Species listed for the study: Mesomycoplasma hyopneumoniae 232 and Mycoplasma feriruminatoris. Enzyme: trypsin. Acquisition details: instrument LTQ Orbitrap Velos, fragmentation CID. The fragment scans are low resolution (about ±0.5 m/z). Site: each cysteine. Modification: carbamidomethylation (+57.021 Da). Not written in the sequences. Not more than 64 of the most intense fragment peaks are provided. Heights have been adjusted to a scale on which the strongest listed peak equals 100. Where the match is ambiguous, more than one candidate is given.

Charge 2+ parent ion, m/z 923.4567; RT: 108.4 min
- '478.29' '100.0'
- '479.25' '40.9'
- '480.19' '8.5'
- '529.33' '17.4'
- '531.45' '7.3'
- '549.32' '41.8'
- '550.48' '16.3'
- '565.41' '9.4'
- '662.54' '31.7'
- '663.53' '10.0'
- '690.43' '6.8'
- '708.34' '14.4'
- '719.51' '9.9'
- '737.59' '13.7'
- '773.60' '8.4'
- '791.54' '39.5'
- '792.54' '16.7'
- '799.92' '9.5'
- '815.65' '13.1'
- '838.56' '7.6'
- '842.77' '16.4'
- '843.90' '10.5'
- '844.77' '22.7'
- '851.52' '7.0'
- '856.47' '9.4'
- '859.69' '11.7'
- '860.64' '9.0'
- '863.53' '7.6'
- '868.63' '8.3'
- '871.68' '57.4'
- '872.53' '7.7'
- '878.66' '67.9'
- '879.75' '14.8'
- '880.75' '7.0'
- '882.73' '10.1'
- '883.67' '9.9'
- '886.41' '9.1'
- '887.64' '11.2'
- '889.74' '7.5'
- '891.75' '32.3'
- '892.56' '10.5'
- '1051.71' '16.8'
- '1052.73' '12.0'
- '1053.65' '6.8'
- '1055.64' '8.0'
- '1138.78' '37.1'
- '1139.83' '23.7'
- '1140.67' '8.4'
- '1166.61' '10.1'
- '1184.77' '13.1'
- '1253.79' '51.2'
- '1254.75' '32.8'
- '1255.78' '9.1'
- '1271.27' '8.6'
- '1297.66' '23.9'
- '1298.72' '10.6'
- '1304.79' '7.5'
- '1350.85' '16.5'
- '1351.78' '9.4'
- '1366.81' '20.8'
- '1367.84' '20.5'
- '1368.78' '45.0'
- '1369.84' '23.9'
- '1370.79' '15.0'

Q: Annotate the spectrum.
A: 478.29 y4; 549.32 y5; 662.54 y6; 791.54 y7; 1051.71 y9; 1138.78 y10; 1253.79 y11; 1366.81 y12; 859.69 y15²⁺; 708.34 b7; 1055.64 b10; 1184.77 b11; 1297.66 b12; 1368.78 b13; 531.45 y5-H2O; 887.64 y8-NH3; 690.43 b7-H2O; 1166.61 b11-H2O; 565.41 a6; 479.25 y4 M+1; 550.48 y5 M+1; 663.53 y6 M+1; 792.54 y7 M+1; 1052.73 y9 M+1; 1139.83 y10 M+1; 1254.75 y11 M+1; 1298.72 b12 M+1; 1367.84 y12 M+1; 1369.84 b13 M+1

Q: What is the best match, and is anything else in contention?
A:
1. AGFGM[+15.9949]LDSFLELAPYAK, very strong, 99%

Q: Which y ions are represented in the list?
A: y4, y5, y6, y7, y9, y10, y11, y12 and y15.

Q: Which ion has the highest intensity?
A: m/z 478.29: y4, the last 4 residues (PYAK), charge 1+.

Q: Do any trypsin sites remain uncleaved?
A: The peptide contains none.